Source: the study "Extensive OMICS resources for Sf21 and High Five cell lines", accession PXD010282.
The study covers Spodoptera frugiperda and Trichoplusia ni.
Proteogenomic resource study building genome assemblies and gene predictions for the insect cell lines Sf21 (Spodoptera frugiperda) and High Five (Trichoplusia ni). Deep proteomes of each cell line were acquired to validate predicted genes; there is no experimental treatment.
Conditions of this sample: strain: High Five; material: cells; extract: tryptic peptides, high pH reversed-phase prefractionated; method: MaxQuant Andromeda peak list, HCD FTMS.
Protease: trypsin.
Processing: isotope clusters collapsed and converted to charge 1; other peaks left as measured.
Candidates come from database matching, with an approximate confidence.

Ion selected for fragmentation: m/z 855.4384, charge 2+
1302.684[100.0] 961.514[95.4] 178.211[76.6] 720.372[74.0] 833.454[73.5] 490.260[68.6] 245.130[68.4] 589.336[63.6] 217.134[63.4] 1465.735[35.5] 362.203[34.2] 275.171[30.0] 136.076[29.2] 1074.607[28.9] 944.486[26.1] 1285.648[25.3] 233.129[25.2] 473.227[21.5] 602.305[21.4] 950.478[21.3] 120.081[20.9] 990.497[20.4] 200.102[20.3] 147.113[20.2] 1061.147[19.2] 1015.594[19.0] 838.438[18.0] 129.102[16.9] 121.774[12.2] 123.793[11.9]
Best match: FPYNNLQLMVQSGAK [99%]
Error: +0.9 ppm; Explained intensity: 79%; Backbone bonds with an ion: 11 of 14; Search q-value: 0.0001; Order taken from the database: F1-P2, G13-A14
Explained peaks:
1302.684[100.0](y12) 961.514[95.4](y9) 178.211[76.6](?) 720.372[74.0](y7) 833.454[73.5](y8) 490.260[68.6](y5) 245.130[68.4](b2) 589.336[63.6](y6) 217.134[63.4](a2) 1465.735[35.5](y13) 362.203[34.2](y4) 275.171[30.0](y3) 136.076[29.2](immonium Y) 1074.607[28.9](y10) 944.486[26.1](y9-NH3) 1285.648[25.3](y12-NH3) 233.129[25.2](?) 473.227[21.5](y5-NH3) 602.305[21.4](?) 950.478[21.3](?) 120.081[20.9](immonium F) 990.497[20.4](b8) 200.102[20.3](?) 147.113[20.2](y1) 1061.147[19.2](?) 1015.594[19.0](?) 838.438[18.0](?) 129.102[16.9](y1-H2O) 121.774[12.2](?) 123.793[11.9](?)